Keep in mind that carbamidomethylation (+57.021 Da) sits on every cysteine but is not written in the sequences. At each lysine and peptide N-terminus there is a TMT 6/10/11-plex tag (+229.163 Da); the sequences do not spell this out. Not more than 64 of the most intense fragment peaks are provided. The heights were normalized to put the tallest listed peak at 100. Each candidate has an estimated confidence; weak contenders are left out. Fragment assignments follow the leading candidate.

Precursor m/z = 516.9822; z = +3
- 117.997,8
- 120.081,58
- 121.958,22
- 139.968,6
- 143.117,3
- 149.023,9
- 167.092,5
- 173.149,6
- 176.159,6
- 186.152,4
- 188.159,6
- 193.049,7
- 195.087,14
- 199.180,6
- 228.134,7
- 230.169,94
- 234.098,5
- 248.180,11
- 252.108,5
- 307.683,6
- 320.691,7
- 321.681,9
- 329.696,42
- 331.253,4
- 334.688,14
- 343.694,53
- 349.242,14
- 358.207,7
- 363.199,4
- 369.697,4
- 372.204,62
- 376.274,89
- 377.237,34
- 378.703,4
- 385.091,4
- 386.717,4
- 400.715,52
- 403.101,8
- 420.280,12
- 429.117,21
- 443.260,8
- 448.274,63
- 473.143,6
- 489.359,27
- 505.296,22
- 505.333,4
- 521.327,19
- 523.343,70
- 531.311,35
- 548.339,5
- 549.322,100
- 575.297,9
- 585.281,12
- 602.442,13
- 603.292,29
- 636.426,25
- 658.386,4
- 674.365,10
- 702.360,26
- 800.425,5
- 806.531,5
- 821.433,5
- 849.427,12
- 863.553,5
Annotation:
376.274 y1 +K
523.343 y2 +F
636.426 y3 +L
806.531 y5 +GI
863.553 y6 +G
377.237 b1 +F
448.274 b2 +A
549.322 b3 +T
343.694 b4^2+ +H
372.204 b5^2+ +G
800.425 b6 +G
400.715 b6^2+
505.333 y2-H2O
531.311 b3-H2O
334.688 b4-H2O^2+
363.199 b5-H2O^2+
349.242 a1
420.280 a2
521.327 a3
167.092 internal HG-CO
195.087 internal HG
228.134 internal GGI
252.108 internal HGG
120.081 immonium F
230.169 intact tag
Leading candidate: FATHGGILFK
Probability: 99%
Modified residues: only the fixed ones; Precursor mass error: +1.2 ppm; Matched intensity: 68%; Bonds covered: 9 of 9; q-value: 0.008; Termini: one end was not made by the enzyme; Residues whose order the peaks leave open: none

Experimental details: Enzyme: trypsin. How were the spectra acquired? On Q Exactive, using HCD.